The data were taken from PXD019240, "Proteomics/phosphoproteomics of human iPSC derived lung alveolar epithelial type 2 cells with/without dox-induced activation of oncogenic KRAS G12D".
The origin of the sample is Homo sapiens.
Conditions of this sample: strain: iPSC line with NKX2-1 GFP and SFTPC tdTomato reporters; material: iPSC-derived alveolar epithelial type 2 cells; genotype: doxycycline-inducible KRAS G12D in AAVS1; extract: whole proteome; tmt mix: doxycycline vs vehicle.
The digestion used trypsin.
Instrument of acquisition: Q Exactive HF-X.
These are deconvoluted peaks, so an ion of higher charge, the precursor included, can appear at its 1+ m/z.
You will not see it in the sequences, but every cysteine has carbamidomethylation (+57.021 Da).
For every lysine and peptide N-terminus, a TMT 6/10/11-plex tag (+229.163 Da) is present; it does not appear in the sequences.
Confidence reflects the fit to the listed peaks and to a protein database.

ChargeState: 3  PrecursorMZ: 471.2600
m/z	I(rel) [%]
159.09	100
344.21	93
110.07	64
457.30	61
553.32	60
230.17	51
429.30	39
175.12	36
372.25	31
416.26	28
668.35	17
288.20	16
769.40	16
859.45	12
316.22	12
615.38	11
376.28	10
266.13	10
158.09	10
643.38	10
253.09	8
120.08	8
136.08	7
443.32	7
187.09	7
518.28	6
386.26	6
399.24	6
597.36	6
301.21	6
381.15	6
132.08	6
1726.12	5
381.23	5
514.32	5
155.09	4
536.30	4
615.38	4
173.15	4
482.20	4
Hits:
#1 NIWTDHQIR [secure]
Modified residues: only the fixed ones; Molecular formula: C60[13C]4H99N18[15N]O17; Precursor mass error: +0.8 ppm; Backbone bonds with an ion: 8 of 8; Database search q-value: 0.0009; Protein: Pleckstrin homology domain-containing family G member 1 (PLEKHG1, Q9ULL1); Protein positions: 531-539; Organism: Homo sapiens
What each peak is:
- 110.07: imm. H
- 158.09: y(1)-NH3
- 159.09: imm. W
- 175.12: y(1)
- 230.17: whole tag
- 253.09: int(DH)
- 266.13: int(HQ)
- 288.20: y(2)
- 316.22: a(1)
- 344.21: b(1)
- 381.15: int(DHQ)
- 399.24: y(3)-NH3
- 416.26: y(3)
- 429.30: a(2)
- 457.30: b(2)
- 482.20: int(TDHQ)
- 536.30: y(4)-NH3
- 553.32: y(4)
- 615.38: a(3)
- 643.38: b(3)
- 668.35: y(5)
- 769.40: y(6)
- 859.45: b(5)